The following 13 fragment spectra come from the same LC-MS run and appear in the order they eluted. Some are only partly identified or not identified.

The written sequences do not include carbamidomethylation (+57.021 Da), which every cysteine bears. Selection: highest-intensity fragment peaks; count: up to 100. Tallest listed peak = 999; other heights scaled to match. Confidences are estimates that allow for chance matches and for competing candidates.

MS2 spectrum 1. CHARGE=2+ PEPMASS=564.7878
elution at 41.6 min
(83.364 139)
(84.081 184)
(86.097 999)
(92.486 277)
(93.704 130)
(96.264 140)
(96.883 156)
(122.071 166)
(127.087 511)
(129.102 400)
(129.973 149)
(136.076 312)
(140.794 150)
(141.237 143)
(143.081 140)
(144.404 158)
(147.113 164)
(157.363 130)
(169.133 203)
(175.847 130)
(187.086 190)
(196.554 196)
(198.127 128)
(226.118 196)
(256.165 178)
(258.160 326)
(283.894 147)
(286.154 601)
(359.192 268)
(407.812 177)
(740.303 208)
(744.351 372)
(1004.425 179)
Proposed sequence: VWVPNSSPDK
Match confidence: 90%
Theoretical neutral mass: 1127.5611 Da | Share of listed intensity explained: 29% | Backbone bonds with an ion: 4 of 9 | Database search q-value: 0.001 | Order taken from the database: V1-W2, P4-S7, P8-D9
Fragment matches: {"imm(K-NH3)": 84.081, "y1-H2O": 129.102, "y1": 147.113, "a2": 258.160, "b2": 286.154, "y3": 359.192, "y7": 744.351}

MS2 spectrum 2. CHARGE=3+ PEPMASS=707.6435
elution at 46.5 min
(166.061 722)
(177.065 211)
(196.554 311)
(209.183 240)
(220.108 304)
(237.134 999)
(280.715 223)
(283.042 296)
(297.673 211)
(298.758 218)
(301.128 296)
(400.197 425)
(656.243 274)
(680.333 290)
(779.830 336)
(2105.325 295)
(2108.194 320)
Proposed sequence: VHYYLCDCSDKNEVYR
Match confidence: 90%
Theoretical neutral mass: 2119.9092 Da | Share of listed intensity explained: 34% | Backbone bonds with an ion: 4 of 15 | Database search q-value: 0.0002 | Order taken from the database: V1-H2, L5-K11, N12-R16
Fragment matches: {"b2": 237.134, "b3": 400.197, "y5": 680.333, "y12++": 779.830}

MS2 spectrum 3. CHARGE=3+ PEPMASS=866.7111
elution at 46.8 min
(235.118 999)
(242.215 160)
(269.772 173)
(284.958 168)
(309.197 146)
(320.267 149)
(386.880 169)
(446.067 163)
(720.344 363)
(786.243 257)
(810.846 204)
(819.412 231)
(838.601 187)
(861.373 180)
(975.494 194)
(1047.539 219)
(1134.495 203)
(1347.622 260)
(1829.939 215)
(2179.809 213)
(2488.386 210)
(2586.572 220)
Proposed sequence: HPTFGENNCGHGEDAGVVCSANIR
Match confidence: 60%
Other contenders: another sequence or form (confidence 40%)
Fragment matches: {"b2": 235.118, "y6": 720.344, "y7": 819.412, "y9": 975.494, "y13": 1347.622}

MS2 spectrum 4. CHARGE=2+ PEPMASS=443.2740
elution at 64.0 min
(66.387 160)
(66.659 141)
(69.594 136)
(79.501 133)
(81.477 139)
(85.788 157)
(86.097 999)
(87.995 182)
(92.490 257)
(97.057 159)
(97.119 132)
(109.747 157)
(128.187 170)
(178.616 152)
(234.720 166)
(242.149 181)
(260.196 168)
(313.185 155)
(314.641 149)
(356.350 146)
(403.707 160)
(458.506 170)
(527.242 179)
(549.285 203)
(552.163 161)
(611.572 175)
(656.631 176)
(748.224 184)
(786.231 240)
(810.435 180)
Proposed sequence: VVNALELK
Match confidence: 80%
Other contenders: another sequence or form (confidence 20%)
Fragment matches: {"imm(L/I)": 86.097, "y2": 260.196, "b3": 313.185}

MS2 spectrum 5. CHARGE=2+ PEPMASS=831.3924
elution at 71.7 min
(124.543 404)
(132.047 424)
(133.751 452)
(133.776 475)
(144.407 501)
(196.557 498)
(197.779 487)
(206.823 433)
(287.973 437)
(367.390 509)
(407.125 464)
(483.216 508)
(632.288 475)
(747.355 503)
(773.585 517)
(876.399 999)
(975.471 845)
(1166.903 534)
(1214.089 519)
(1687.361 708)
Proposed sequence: GEINSWVEQQTENK
Match confidence: 60%
Other contenders: another sequence or form (confidence 40%)
Fragment matches: {"b5-H2O": 483.216, "y6": 747.355, "y7": 876.399, "y8": 975.471}

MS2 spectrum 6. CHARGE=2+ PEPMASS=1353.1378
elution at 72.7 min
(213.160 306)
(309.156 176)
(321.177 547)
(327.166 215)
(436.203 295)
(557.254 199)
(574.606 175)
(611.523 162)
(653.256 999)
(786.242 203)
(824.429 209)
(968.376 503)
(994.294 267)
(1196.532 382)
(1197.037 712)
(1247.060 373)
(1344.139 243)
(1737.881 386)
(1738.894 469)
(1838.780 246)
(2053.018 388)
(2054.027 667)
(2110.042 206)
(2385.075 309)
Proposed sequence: VLTPTQVQNRPTCIEWEGCDSSK
Match confidence: 90%
Theoretical neutral mass: 2704.2585 Da | Share of listed intensity explained: 86% | Backbone bonds with an ion: 8 of 22 | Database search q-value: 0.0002 | Order taken from the database: V1-L2, P4-Q8, N9-E15, W16-E17, S21-K23
Fragment matches: {"b2": 213.160, "internal PTQ-H2O": 309.156, "y3": 321.177, "internal PTQ": 327.166, "y4": 436.203, "y6": 653.256, "y8": 968.376, "y20++": 1196.532, "y20++ 13C": 1197.037, "y21++": 1247.060, "parent-H2O++": 1344.139, "b15": 1737.881, "b15 13C": 1738.894, "y15": 1838.780, "b17": 2053.018, "b17 13C": 2054.027, "b18": 2110.042, "b20": 2385.075}

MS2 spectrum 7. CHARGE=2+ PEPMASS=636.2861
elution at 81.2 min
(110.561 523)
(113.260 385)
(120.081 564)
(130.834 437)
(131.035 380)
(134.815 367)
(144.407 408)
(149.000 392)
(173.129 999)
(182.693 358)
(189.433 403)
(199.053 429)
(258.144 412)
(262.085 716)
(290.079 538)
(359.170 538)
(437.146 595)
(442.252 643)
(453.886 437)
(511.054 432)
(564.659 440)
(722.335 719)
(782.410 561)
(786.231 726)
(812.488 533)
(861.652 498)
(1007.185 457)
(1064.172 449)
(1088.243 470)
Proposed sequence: CEFIMEVTDK
Match confidence: 90%
Theoretical neutral mass: 1270.5574 Da | Share of listed intensity explained: 21% | Backbone bonds with an ion: 3 of 9 | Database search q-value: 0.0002 | Order taken from the database: C1-E2, M5-K10
Fragment matches: {"imm(F)": 120.081, "a2": 262.085, "b2": 290.079, "b3": 437.146, "y6": 722.335}

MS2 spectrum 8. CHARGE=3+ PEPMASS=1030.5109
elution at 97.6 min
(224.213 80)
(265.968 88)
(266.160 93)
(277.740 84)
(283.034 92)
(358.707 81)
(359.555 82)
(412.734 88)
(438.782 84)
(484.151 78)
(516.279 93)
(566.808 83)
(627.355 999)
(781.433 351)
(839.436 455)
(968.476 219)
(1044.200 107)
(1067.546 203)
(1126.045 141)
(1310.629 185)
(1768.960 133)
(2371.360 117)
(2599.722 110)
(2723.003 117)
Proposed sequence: HKPFTAVPSGNLTENWNEVEPDPNQLR
Match confidence: 90%
Theoretical neutral mass: 3088.5003 Da | Share of listed intensity explained: 66% | Backbone bonds with an ion: 7 of 26 | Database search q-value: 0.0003 | Order taken from the database: H1-K2, P3-V7, P8-W16, N17-E18, P21-D22, P23-R27
Fragment matches: {"b2": 266.160, "internal PFTAV": 516.279, "y5": 627.355, "b7": 781.433, "y7": 839.436, "y8": 968.476, "y9": 1067.546, "b20++": 1126.045, "y11": 1310.629}

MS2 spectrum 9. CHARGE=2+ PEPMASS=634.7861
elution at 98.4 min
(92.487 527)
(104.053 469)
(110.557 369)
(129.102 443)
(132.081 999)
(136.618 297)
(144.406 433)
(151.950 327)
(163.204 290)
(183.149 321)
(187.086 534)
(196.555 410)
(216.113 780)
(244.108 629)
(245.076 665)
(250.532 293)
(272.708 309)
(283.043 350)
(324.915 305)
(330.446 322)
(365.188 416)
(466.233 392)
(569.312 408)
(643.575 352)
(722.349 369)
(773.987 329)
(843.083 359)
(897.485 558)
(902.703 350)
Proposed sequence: GWDEAIMTMSK
Match confidence: 90%
Theoretical neutral mass: 1267.5577 Da | Share of listed intensity explained: 25% | Backbone bonds with an ion: 3 of 10 | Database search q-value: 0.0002 | Order taken from the database: G1-W2, D3-M7, M9-K11
Fragment matches: {"imm(M)": 104.053, "y1-H2O": 129.102, "a2": 216.113, "b2": 244.108, "y3": 365.188, "y4": 466.233}

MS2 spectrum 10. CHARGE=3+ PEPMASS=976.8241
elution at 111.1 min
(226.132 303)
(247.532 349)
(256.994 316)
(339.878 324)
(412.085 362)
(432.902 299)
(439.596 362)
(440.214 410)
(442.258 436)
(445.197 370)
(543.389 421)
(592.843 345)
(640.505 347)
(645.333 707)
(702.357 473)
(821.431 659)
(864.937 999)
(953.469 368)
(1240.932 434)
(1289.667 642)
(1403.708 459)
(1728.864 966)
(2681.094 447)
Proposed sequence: MGLSNQDEVLLPLDNPSGNITGTVCRK
Match confidence: 60%
Other contenders: another sequence or form (confidence 40%)
Fragment matches: {"internal PLDN": 440.214, "y12++": 645.333, "y13++": 702.357, "y7": 821.431, "y16++": 864.937, "y12": 1289.667, "y13": 1403.708, "y16": 1728.864}

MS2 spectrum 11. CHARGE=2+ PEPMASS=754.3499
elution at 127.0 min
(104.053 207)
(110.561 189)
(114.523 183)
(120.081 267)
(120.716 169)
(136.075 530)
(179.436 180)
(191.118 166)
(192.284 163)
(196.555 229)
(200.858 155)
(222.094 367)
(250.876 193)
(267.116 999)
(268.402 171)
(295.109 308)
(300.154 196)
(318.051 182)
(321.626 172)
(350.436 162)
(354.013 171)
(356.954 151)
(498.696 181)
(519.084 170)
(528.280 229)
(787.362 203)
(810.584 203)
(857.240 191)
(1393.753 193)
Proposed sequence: MYAEEGLWAFYK
Match confidence: 60%
Other contenders: another sequence or form (confidence 40%)
Fragment matches: {"imm(M)": 104.053, "imm(F)": 120.081, "imm(Y)": 136.075, "a2": 267.116, "b2": 295.109, "internal EGL": 300.154, "y4": 528.280}

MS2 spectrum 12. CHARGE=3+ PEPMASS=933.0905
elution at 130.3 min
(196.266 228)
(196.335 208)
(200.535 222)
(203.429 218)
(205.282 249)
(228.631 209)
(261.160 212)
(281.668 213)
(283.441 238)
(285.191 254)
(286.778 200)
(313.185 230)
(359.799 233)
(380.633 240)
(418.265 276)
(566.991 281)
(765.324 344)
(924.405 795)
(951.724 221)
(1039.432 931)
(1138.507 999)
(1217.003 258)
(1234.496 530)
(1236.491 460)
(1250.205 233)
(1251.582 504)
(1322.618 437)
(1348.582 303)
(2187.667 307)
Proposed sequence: LDNLHSCYCALQALVDSCSGDSLAK
Match confidence: 90%
Theoretical neutral mass: 2796.2517 Da | Share of listed intensity explained: 50% | Backbone bonds with an ion: 7 of 24 | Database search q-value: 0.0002 | Order taken from the database: L1-A10, L11-Q12, S17-D21, S22-K25
Fragment matches: {"internal ALQ": 313.185, "y4": 418.265, "b13-NH3++": 765.324, "y9": 924.405, "y10": 1039.432, "y11": 1138.507, "b10": 1234.496, "y12": 1251.582, "y13": 1322.618}

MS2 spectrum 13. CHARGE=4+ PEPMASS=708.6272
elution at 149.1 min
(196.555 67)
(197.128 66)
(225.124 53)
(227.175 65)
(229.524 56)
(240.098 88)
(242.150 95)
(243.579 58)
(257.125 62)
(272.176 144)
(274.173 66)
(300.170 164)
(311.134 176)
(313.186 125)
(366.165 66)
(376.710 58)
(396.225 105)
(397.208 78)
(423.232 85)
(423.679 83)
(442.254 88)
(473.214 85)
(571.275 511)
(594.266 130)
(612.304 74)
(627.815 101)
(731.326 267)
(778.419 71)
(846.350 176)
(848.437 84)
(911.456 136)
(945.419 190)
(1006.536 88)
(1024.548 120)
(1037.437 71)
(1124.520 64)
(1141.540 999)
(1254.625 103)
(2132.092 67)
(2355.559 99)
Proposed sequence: LWTGGPLADILQQALLPVVDHATCSR
Match confidence: 90%
Theoretical neutral mass: 2830.4800 Da | Share of listed intensity explained: 75% | Backbone bonds with an ion: 9 of 25 | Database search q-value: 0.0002 | Order taken from the database: L1-W2, T3-D9, L11-L15, P17-V18, A22-R26
Fragment matches: {"internal PV": 197.128, "internal IL": 227.175, "internal LQ": 242.150, "internal QQ": 257.125, "a2": 272.176, "b2": 300.170, "internal QAL": 313.186, "y6++": 366.165, "internal PLAD": 397.208, "y7++": 423.679, "y8++": 473.214, "y10++": 571.275, "y5": 594.266, "y11++": 627.815, "y6": 731.326, "b8-H2O": 778.419, "y7": 846.350, "b9": 911.456, "y8": 945.419, "b10-H2O": 1006.536, "b10": 1024.548, "y10-NH3": 1124.520, "y10": 1141.540, "y11": 1254.625}

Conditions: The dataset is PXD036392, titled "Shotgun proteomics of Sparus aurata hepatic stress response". The sample was sourced from Sparus aurata. The sample: material: liver; trial: net handling; time: 45 days. The peptides result from digestion with trypsin. The measurements were made on Q Exactive.